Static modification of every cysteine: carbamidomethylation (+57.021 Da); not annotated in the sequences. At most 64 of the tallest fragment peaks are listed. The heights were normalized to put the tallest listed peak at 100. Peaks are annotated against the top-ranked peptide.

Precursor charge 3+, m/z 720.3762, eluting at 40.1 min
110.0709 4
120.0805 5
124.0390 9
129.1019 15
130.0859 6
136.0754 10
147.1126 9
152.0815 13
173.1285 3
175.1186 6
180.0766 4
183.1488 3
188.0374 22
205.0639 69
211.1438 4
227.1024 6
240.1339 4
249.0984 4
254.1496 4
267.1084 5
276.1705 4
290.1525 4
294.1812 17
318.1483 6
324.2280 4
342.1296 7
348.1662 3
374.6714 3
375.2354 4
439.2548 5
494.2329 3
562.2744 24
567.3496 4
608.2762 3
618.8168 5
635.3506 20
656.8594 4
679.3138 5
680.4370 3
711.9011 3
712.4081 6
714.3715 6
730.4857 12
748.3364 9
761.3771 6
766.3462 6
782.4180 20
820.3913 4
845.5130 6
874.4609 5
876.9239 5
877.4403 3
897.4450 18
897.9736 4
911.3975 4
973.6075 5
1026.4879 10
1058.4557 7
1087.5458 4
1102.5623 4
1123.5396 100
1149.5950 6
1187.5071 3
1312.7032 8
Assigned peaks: 147.1126 [y1 +K], 294.1812 [y2 +F], 730.4857 [y6], 845.5130 [y7 +D], 973.6075 [y8 +K], 180.0766 [b1 +(+42.01)-H], 267.1084 [b2 +S], 494.2329 [b4 +VQ], 608.2762 [b5 +N], 679.3138 [b6 +A], 766.3462 [b7 +S], 1058.4557 [b9 +YE], 820.3913 [b14++], 876.9239 [b15++ +L], 129.1019 [y1-H2O], 130.0859 [y1-NH3], 276.1705 [y2-H2O], 249.0984 [b2-H2O], 348.1662 [b3-H2O], 748.3364 [b7-H2O], 374.6714 [b7-H2O++], 911.3975 [b8-H2O], 152.0815 [a1], 714.3715 [prec-H2O+++], 324.2280 [internal PLL], 439.2548 [internal DPLL], 110.0709 [imm. H], 120.0805 [imm. F], 136.0754 [imm. Y]
Matches:
- (+42.01)-HSVQNASYEQKDPLLIFK (prob. 85%)
Formula: C98H151N25O30
Theoretical neutral mass: 2158.1059 Da
Error: +0.4 ppm
Bonds covered: 14 of 17
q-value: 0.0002
Source protein: Protein translocase subunit SecA (secA, A0A0T7APW0)
Taxon: Prevotella intermedia
Neutral mass: 2158.107 Da

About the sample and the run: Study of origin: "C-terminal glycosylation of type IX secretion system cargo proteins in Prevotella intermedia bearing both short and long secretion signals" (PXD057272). Organism(s): Prevotella intermedia ATCC 25611 = DSM 20706. Conditions of this sample: strain: ATCC 25611; medium: brain-heart infusion and tryptic soy broth with hemin, vitamin K and cysteine; time: 24 h growth. Protease: trypsin. Note that the instrument was Orbitrap Fusion Lumos.